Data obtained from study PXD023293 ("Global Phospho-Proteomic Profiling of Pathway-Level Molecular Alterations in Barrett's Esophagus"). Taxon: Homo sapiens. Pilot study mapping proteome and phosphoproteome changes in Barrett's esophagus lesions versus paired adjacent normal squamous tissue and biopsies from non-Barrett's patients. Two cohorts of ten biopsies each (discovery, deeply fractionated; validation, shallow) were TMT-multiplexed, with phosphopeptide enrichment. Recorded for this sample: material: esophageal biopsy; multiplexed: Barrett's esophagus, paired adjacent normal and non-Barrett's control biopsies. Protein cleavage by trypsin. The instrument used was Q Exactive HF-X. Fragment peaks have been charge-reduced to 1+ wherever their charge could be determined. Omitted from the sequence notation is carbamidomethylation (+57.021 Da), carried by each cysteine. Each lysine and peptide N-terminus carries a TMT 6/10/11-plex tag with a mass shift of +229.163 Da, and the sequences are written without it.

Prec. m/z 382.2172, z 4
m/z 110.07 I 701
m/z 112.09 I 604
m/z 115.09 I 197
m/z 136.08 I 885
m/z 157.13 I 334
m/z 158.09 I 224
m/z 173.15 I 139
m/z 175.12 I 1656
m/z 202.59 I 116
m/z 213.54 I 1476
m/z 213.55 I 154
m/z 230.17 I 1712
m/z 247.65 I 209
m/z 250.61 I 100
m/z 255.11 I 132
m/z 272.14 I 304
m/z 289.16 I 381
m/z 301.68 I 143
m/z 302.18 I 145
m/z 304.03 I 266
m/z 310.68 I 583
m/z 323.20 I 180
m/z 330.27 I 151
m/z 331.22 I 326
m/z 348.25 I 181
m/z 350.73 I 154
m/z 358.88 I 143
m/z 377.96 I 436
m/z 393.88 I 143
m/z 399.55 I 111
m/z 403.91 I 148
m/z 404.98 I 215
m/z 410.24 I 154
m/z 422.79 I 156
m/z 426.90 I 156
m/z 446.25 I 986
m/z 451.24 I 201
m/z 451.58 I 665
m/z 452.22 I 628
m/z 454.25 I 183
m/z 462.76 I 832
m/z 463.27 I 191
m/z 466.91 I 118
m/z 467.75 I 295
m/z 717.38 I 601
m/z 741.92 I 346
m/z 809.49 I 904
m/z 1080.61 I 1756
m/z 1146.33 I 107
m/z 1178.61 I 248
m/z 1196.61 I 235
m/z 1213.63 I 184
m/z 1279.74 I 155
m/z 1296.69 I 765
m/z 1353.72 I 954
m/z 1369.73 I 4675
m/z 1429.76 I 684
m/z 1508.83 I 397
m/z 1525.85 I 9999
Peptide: TDRDKYNR
How sure: 0.99
Chemical formula: C59[13C]8H110N18[15N]2O20 | Calculated mass: 1524.8414 Da | Intensity explained: 59% | Bond coverage: 7 of 7 | Protein: Ubiquitin-conjugating enzyme E2 D3 (UBE2D3, P61077) | Order not fixed by the main ion series: none
What each peak is:
m/z 110.07 I 701 ?
m/z 112.09 I 604 Imm-R-NH3
m/z 115.09 I 197 ?
m/z 136.08 I 885 Imm-Y
m/z 157.13 I 334 ?
m/z 158.09 I 224 y1-NH3
m/z 173.15 I 139 ?
m/z 175.12 I 1656 y1
m/z 202.59 I 116 ?
m/z 213.54 I 1476 ?
m/z 213.55 I 154 ?
m/z 230.17 I 1712 tag ion
m/z 247.65 I 209 ?
m/z 250.61 I 100 ?
m/z 255.11 I 132 ?
m/z 272.14 I 304 y2-NH3
m/z 289.16 I 381 y2
m/z 301.68 I 143 b3++
m/z 302.18 I 145 ?
m/z 304.03 I 266 ?
m/z 310.68 I 583 ?
m/z 323.20 I 180 ?
m/z 330.27 I 151 ?
m/z 331.22 I 326 b1
m/z 348.25 I 181 ?
m/z 350.73 I 154 ?
m/z 358.88 I 143 b5+++
m/z 377.96 I 436 prec-NH3++++
m/z 393.88 I 143 ?
m/z 399.55 I 111 ?
m/z 403.91 I 148 ?
m/z 404.98 I 215 ?
m/z 410.24 I 154 ?
m/z 422.79 I 156 ?
m/z 426.90 I 156 ?
m/z 446.25 I 986 b2
m/z 451.24 I 201 ?
m/z 451.58 I 665 ?
m/z 452.22 I 628 y3
m/z 454.25 I 183 y5-NH3++
m/z 462.76 I 832 y5++
m/z 463.27 I 191 ?
m/z 466.91 I 118 ?
m/z 467.75 I 295 ?
m/z 717.38 I 601 b4
m/z 741.92 I 346 ?
m/z 809.49 I 904 y4
m/z 1080.61 I 1756 y6
m/z 1146.33 I 107 ?
m/z 1178.61 I 248 y7-NH3
m/z 1196.61 I 235 ?
m/z 1213.63 I 184 ?
m/z 1279.74 I 155 ?
m/z 1296.69 I 765 ?
m/z 1353.72 I 954 ?
m/z 1369.73 I 4675 ?
m/z 1429.76 I 684 ?
m/z 1508.83 I 397 ?
m/z 1525.85 I 9999 prec